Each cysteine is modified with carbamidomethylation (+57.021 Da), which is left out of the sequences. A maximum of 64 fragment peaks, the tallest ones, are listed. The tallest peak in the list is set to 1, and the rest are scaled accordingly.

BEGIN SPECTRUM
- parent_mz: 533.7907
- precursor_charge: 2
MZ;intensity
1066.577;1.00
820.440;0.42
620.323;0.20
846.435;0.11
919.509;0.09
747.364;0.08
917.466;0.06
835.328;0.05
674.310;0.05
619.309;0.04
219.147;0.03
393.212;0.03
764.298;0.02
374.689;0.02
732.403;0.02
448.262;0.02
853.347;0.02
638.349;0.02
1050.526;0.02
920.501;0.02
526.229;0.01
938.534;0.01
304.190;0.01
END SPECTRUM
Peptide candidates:
- FVK(lac)GDISTK (good)
PTMs: lactylation on K3; Elemental formula: C48H79N11O16; Precursor mass error: -3.5 ppm; Explained intensity: 76%; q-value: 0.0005; Protein: Propionyl-CoA carboxylase alpha chain, mitochondrial (Pcca, Q91ZA3); Protein positions: 490-498; Species: Mus musculus; Observed mass: 1065.567 Da; Residues the ladder does not order: G4-D5, I6-K9
Peak labels:
- 219.147: a2
- 619.309: b5
- 620.323: y6
- 820.440: y7
- 919.509: y8
- 1066.577: p

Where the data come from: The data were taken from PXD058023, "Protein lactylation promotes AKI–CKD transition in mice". Origin (species): Mus musculus. Recorded for this sample: material: kidney. The enzyme used for digestion was trypsin. Recorded on timsTOF Pro. Fragment m/z values are singly charged equivalents where a charge could be assigned, and as recorded otherwise.